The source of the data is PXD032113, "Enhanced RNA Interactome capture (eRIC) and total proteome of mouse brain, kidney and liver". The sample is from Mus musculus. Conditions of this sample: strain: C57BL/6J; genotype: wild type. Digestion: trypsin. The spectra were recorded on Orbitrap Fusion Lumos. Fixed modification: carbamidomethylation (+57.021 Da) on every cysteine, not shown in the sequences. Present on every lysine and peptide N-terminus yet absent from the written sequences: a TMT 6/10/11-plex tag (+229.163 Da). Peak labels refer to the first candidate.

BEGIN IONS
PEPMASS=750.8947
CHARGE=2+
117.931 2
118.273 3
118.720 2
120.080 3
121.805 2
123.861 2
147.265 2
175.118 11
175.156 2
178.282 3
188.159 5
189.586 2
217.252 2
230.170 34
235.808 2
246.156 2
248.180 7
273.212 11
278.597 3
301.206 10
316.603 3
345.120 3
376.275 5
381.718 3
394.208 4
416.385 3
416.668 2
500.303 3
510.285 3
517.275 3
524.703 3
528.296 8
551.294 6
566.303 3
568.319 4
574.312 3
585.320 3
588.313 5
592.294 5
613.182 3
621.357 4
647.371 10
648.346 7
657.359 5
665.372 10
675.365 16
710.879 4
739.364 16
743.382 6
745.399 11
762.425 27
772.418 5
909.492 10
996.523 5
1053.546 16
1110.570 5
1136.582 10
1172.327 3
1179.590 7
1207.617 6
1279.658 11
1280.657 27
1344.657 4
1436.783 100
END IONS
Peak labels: 175.118 y1, 246.156 y2, 568.319 y5, 665.372 y6, 762.425 y7, 381.718 y7^2, 909.492 y8, 996.523 y9, 1053.546 y10, 301.206 b1, 592.294 b4, 739.364 b5, 551.294 y5-NH3, 648.346 y6-NH3, 745.399 y7-NH3, 1136.582 y11-CH4SO, 528.296 b4-CH4SO, 675.365 b5-CH4SO, 772.418 b6-CH4SO, 273.212 a1, 394.208 PPQA internal, 517.275 PPPPQ internal, 588.313 PPPPQA internal, 120.080 Imm-F, 230.170 tag ion
Putative peptide: AM[Oxidation]GSFPPPPQAR
Confidence in the match: 99%
Formula: C64[13C]4H106N17[15N]O18S; Calculated monoisotopic mass: 1499.7758 Da; Precursor error: -0.6 ppm; Bonds covered: 9 of 11; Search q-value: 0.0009; Protein match: Constitutive coactivator of PPAR-gamma-like protein 2 (Fam120c, Q8C3F2); Location: 925-936; Precursor neutral mass: 1499.775 Da